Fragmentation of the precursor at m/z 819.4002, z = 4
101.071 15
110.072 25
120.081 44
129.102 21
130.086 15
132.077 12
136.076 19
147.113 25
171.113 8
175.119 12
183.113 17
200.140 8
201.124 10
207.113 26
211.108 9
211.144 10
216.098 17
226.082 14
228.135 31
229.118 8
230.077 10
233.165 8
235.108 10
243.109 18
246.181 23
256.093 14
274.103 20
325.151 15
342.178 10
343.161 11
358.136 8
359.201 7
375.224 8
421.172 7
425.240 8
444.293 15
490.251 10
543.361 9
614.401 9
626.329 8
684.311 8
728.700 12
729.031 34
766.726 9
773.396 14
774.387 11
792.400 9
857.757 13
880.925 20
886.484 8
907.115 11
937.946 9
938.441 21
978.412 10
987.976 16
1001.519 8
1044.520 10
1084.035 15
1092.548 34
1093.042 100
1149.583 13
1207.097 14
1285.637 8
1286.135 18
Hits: {"LNNQSFGTDLPLVDHQVEEHN[+0.9840]IFHNEVK": 0.85, "LNNQSFGTDLPLVDHQ[+0.9840]VEEHNIFHNEVK": 0.10}
The site of the modification is ambiguous.
Mods: deamidation on N21
Formula: C144H216N40O48
Cleavages seen: 17 of 27
Order not shown by the fragments: L1-N2, Q4-F6, G7-T8, H15-H20, H24-N25
Peak identities, taking the likeliest candidate: 147.113 (y1), 246.181 (y2), 375.224 (y3), 626.329 (y5), 773.396 (y6), 886.484 (y7), 1001.519 (y8), 880.925 (y14 2+), 938.441 (y15 2+), 987.976 (y16 2+), 1044.520 (y17 2+), 1093.042 (y18 2+), 729.031 (y18 3+), 1149.583 (y19 2+), 766.726 (y19 3+), 1207.097 (y20 2+), 1286.135 (y22 2+), 857.757 (y22 3+), 228.135 (b2), 342.178 (b3), 129.102 (y1-H2O), 130.086 (y1-NH3), 1084.035 (y18-H2O 2+), 211.108 (b2-NH3), 325.151 (b3-NH3), 200.140 (a2), 201.124 (internal DL-CO), 207.113 (internal SF-CO), 211.144 (internal LP), 216.098 (internal QS), 229.118 (internal DL), 235.108 (internal SF), 243.109 (internal NQ), 256.093 (internal GTD-H2O), 274.103 (internal GTD), 343.161 (internal NEV), 421.172 (internal FGTD), 425.240 (internal PLVD), 101.071 (immonium Q), 110.072 (immonium H), 120.081 (immonium F)

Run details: The biological material was derived from Homo sapiens. Recorded for this sample: material: saliva; clinical group: healthy; fraction: 6. The protease here was trypsin. How were the ions fragmented? By HCD.